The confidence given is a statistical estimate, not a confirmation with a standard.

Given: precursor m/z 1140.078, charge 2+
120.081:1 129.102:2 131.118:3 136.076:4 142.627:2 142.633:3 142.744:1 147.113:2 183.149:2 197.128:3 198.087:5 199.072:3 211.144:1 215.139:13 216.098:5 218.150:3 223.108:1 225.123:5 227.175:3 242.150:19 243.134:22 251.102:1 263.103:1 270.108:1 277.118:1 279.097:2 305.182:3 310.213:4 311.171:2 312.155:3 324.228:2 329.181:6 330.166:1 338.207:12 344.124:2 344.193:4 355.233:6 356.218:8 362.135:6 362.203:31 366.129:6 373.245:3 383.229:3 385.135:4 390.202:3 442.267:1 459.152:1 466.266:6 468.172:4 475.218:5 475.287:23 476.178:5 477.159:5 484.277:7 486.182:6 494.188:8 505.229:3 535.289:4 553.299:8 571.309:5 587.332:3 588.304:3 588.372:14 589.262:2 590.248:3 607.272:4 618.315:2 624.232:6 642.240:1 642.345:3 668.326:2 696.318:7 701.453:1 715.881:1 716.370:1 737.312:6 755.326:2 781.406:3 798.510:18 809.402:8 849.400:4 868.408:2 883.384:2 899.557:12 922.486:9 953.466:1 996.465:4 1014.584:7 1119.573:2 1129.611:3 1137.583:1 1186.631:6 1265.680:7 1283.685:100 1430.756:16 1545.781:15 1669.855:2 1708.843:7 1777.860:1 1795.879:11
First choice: ELLQSYDFPGDDTPIIIGSAK (confidence 0.99)
Molecular formula: C103H159N23O35
Calculated mass: 2278.1369 Da
Cleavages seen: 19 of 20
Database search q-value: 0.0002
Order not fixed by the main ion series: E1-L2
Peak annotations:
  120.081 F immonium
  129.102 y1-H2O
  136.076 Y immonium
  147.113 y1
  183.149 int PI-CO
  198.087 int QS-H2O
  211.144 int PI
  215.139 a2
  216.098 int QS
  218.150 y2
  223.108 int SY-CO
  225.123 b2-H2O
  227.175 int LL
  242.150 int LQ
  243.134 b2
  251.102 int SY
  263.103 int DF
  270.108 int PGD
  279.097 int YD
  305.182 y3
  311.171 int LQS-H2O
  324.228 int PII
  329.181 int LQS
  338.207 b3-H2O
  344.193 y4-H2O
  355.233 int LLQ
  356.218 b3
  362.203 y4
  366.129 int SYD
  385.135 int PGDD
  442.267 int LLQS
  466.266 b4-H2O
  475.287 y5
  484.277 b4
  486.182 int PGDDT
  494.188 int QSYD
  553.299 b5-H2O
  571.309 b5
  588.372 y6
  642.345 y13++
  701.453 y7
  715.881 y14++
  798.510 y8
  849.400 b7
  899.557 y9
  953.466 y18-H2O++
  996.465 b8
  1014.584 y10
  1129.611 y11
  1186.631 y12
  1265.680 y13-H2O
  1283.685 y13
  1430.756 y14
  1545.781 y15
  1708.843 y16
  1777.860 y17-H2O
  1795.879 y17

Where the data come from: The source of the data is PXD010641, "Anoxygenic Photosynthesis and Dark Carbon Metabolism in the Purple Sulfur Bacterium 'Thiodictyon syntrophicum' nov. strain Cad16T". Sample species: Candidatus Thiodictyon syntrophicum str. Cad16. Experimental condition: strain: Cad16T; genome: GCA_002813775.1; material: cells from in situ dialysis bag culture; medium: autotrophic Pfennig's medium II; setting: Lake Cadagno chemocline, in situ. Peptides were generated by digestion with trypsin. Instrument: Q Exactive, HCD.